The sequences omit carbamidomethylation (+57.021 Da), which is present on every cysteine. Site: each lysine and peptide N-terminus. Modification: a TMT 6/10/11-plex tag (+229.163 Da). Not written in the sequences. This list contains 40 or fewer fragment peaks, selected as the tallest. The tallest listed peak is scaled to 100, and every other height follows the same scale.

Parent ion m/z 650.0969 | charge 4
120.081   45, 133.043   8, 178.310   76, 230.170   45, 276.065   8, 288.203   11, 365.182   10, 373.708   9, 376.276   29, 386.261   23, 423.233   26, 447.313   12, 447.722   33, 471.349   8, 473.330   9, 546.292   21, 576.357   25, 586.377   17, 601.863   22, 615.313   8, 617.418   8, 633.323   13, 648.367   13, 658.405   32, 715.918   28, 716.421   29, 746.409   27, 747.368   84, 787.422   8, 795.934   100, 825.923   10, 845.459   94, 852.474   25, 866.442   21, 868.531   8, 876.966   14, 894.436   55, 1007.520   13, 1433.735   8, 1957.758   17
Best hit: GVCSNFLCDLKPGDEAK - very strong
Modified residues: only the fixed ones | Elemental formula: C104[13C]12H188N25[15N]3O34S2 | Precursor error: -0.5 ppm | Share of listed intensity explained: 80% | Residues whose order the peaks leave open: G1-V2, P12-D14
What each peak is:
* 120.08 = immonium F
* 133.04 = immonium C(cam)
* 230.17 = tag ion
* 276.07 = int. CD
* 376.28 = y1
* 386.26 = b2
* 423.23 = y6++
* 447.31 = y2
* 471.35 = int. LK
* 546.29 = b3
* 576.36 = y3
* 586.38 = int. DLK
* 601.86 = y7++
* 615.31 = b4-H2O
* 633.32 = b4
* 658.41 = y8++
* 715.92 = y9++
* 716.42 = y9++ isotope
* 746.41 = int. CDLK
* 747.37 = b5
* 787.42 = y10-NH3++
* 795.93 = y10++
* 845.46 = y6
* 852.47 = y11++
* 866.44 = a6
* 876.97 = b11++
* 894.44 = b6
* 1007.52 = b7

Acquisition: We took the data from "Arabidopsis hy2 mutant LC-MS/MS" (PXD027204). Sampled organism(s): Arabidopsis thaliana. Sample details: strain: Col-4; material: seedlings; genotype: wild type; medium: half-strength Murashige and Skoog, 1% sucrose, agar; fraction: 5. Proteolysis: trypsin. Measured on Orbitrap Fusion Lumos (HCD).